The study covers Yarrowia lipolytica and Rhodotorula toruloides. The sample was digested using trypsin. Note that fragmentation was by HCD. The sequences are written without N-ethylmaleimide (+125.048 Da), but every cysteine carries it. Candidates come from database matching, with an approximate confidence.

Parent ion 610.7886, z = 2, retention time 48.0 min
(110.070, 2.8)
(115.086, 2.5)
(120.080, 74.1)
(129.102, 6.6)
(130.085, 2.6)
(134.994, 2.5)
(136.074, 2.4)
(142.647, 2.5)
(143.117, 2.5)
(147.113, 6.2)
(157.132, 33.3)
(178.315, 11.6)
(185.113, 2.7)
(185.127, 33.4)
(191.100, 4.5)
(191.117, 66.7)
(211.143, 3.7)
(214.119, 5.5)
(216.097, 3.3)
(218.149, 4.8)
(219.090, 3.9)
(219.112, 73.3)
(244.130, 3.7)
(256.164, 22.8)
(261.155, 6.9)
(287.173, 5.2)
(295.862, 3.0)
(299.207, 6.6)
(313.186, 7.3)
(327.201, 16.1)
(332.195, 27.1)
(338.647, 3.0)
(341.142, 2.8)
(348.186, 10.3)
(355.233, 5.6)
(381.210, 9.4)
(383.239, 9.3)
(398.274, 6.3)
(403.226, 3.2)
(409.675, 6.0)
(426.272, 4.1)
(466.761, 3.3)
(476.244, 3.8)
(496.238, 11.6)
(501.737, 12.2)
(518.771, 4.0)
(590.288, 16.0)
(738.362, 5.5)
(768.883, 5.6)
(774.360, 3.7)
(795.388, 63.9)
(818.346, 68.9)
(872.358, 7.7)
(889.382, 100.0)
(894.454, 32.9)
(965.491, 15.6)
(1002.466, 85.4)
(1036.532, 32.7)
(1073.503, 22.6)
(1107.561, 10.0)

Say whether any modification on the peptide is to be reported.
No modifications to list.

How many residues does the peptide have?
10 residues.

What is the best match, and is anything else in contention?
FALACNQSNK, 99%

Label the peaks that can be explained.
120.08 immonium F, 129.10 y1-H2O, 130.09 y1-NH3, 147.11 y1, 157.13 internal-AL-CO, 185.13 internal-AL, 191.12 a2, 216.10 internal-QS, 219.11 b2, 244.13 y2-NH3, 256.16 internal-ALA, 261.16 y2, 332.20 b3, 348.19 y3, 409.68 y6 2+, 476.24 y4, 501.74 y8 2+, 590.29 y5, 818.35 y6, 872.36 y7-NH3, 889.38 y7, 1002.47 y8, 1073.50 y9

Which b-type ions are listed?
b2 and b3.

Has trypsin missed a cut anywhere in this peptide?
Zero missed sites.

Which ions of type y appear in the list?
y1, y2, y3, y4, y5, y6, y7, y8 and y9.